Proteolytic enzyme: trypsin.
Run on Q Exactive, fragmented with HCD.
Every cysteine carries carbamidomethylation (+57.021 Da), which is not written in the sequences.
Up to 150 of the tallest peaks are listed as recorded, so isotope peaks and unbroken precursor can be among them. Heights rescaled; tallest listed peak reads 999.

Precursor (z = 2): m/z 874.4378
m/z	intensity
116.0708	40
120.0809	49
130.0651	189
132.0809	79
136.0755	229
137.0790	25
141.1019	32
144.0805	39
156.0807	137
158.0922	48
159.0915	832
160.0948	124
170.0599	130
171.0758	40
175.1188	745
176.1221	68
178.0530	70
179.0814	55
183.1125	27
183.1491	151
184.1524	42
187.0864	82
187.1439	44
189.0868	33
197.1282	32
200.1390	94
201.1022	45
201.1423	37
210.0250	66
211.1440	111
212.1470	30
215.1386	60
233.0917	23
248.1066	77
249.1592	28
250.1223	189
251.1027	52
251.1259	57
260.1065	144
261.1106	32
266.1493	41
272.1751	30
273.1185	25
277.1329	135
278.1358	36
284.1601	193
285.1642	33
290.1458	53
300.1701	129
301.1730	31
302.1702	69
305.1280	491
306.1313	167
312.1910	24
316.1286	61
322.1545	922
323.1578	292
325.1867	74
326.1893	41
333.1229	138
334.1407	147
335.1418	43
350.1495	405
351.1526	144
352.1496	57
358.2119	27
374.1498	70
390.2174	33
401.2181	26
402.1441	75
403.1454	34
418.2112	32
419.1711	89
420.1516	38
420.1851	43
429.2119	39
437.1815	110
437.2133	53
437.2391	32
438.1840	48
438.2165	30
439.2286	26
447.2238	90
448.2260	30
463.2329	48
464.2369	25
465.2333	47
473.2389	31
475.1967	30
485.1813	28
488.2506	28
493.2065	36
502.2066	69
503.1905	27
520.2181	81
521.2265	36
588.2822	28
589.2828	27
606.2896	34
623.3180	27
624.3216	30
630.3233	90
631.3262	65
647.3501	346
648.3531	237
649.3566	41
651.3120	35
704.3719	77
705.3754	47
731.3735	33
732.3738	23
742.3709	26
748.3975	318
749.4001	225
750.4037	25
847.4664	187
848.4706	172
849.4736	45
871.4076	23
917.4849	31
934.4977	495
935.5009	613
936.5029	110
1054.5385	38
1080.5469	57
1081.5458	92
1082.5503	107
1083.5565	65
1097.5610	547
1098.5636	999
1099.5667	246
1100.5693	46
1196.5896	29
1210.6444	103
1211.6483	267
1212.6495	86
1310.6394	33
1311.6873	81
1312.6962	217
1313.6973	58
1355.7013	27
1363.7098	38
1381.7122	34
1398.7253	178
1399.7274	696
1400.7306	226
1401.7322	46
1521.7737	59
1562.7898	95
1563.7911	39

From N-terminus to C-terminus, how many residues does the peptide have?
A total of 14 residues.

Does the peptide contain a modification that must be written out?
The answer is no.

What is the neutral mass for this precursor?
From (m/z − 1.00728) × 2 we get 1746.861 Da.

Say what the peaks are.
* 175.1188 = y1 +R
* 290.1458 = y2 +D
* 437.2133 = y3 +F
* 647.3501 = y5 +PI
* 748.3975 = y6 +T
* 847.4664 = y7 +V
* 934.4977 = y8 +S
* 1097.5610 = y9 +Y
* 1210.6444 = y10 +L
* 1311.6873 = y11 +T
* 1398.7253 = y12 +S
* 350.1495 = b2 +WY
* 437.1815 = b3 +S
* 651.3120 = b5 +TL
* 158.0922 = y1-NH3
* 273.1185 = y2-NH3
* 420.1851 = y3-NH3
* 630.3233 = y5-NH3
* 731.3735 = y6-NH3
* 419.1711 = b3-H2O
* 520.2181 = b4-H2O
* 322.1545 = a2
* 623.3180 = a5
* 171.0758 = int ST-H2O
* 183.1491 = int PI-CO
* 187.1439 = int TL-CO
* 189.0868 = int ST
* 197.1282 = int TL-H2O
* 211.1440 = int PI
* 215.1386 = int TL
* 233.0917 = int YS-H2O
* 251.1027 = int YS
* 284.1601 = int STL-H2O
* 302.1702 = int STL
* 312.1910 = int TPI
* 334.1407 = int YST-H2O
* 352.1496 = int YST
* 358.2119 = int PIF
* 465.2333 = int YSTL
* 473.2389 = int PIFD
* 120.0809 = imm(F)
* 136.0755 = imm(Y)
* 159.0915 = imm(W)
* 137.0790 = imm(Y) iso1
* 160.0948 = imm(W) iso1
* 176.1221 = y1 iso1
* 184.1524 = int PI-CO iso1
* 212.1470 = int PI iso1
* 285.1642 = int STL-H2O iso1
* 323.1578 = a2 iso1
* 335.1418 = int YST-H2O iso1
* 351.1526 = b2 iso1
* 438.1840 = b3 iso1
* 438.2165 = y3 iso1
* 521.2265 = b4-H2O iso1
* 631.3262 = y5-NH3 iso1
* 648.3531 = y5 iso1
* 649.3566 = y5 iso2
* 732.3738 = y6-NH3 iso1
* 749.4001 = y6 iso1
* 750.4037 = y6 iso2
* 848.4706 = y7 iso1
* 849.4736 = y7 iso2

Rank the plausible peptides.
WYSTLYSVTPIFDR
Match confidence: near certain, 99%

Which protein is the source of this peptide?
GON domain-containing protein (A0A1I8G1P9), residues 1107 to 1120; the same sequence is also encoded elsewhere (other genes: 1).